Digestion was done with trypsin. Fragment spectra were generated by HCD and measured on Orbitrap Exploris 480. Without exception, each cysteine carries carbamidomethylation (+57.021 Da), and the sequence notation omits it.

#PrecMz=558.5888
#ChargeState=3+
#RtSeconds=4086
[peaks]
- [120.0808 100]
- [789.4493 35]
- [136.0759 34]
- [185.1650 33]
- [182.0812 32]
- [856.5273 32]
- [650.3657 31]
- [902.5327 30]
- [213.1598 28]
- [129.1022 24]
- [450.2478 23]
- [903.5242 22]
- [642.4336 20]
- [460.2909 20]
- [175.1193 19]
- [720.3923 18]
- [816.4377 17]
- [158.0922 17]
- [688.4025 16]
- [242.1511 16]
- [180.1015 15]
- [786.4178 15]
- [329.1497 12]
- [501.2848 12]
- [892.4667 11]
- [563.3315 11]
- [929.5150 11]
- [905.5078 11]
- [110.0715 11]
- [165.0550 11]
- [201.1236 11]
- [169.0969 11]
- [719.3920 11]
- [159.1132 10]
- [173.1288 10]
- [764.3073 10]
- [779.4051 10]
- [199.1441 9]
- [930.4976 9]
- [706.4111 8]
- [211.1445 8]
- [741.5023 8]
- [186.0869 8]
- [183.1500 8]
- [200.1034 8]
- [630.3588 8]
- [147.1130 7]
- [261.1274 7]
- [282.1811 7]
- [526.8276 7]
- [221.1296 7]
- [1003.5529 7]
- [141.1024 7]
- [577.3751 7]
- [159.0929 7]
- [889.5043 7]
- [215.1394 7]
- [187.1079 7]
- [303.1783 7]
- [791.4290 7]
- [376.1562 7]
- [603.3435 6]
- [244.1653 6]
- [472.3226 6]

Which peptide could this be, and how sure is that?
LQEDYDMESLFQR (99%)

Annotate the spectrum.
120.0808 -> immonium F | 136.0759 -> immonium Y | 650.3657 -> y5 | 450.2478 -> y3 | 175.1193 -> y1 | 158.0922 -> y1-NH3 | 242.1511 -> b2 | 563.3315 -> y4 | 764.3073 -> b6 | 779.4051 -> y6 | 303.1783 -> y2
Looks chimeric with: VLITTDLLAR, 2+, precursor 557.85. Ions: 213.1598 -> b2 | 472.3226 -> y4 | 688.4025 -> y6 | 789.4493 -> y7 | 902.5327 -> y8